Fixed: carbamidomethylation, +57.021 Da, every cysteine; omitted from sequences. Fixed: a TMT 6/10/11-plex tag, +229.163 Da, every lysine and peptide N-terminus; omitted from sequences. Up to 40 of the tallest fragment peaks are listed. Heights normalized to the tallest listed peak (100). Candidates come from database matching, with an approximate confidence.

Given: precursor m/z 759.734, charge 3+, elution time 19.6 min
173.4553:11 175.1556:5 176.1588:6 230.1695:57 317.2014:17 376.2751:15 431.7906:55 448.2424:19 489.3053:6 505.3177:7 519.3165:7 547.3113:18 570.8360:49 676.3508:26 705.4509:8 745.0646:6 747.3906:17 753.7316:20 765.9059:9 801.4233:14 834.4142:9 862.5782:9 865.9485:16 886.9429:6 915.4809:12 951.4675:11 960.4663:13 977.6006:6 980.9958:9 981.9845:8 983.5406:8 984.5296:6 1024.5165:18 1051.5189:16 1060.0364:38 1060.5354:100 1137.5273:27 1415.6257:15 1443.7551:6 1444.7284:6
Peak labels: {"376.2751": "y1", "505.3177": "y2", "862.5782": "y3", "431.7906": "y3++", "977.6006": "y4", "489.3053": "y4++", "570.8360": "y5++", "765.9059": "y9++", "801.4233": "y10++", "865.9485": "y11++", "915.4809": "y12++", "980.9958": "y13++", "317.2014": "b1", "448.2424": "b2", "547.3113": "b3", "676.3508": "b4", "747.3906": "b5", "834.4142": "b6", "1137.5273": "b9", "1415.6257": "b11", "886.9429": "b12++", "951.4675": "b13++", "519.3165": "a3", "753.7316": "prec-H2O+++", "230.1695": "whole tag"}
Best match: SMVEASTSDYDKEK
Assignment confidence: 0.99
Competing matches: none in contention
Modifications: only the fixed ones; Calculated mass: 2276.1815 Da; Bond coverage: 11 of 13; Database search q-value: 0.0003; Stretches of unproven order: T7-D9

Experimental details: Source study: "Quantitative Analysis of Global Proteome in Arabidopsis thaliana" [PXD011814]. The sample derives from Arabidopsis thaliana. Recorded for this sample: material: seedling. Cleavage enzyme: trypsin. Fragmentation by HCD; spectra measured on Q Exactive.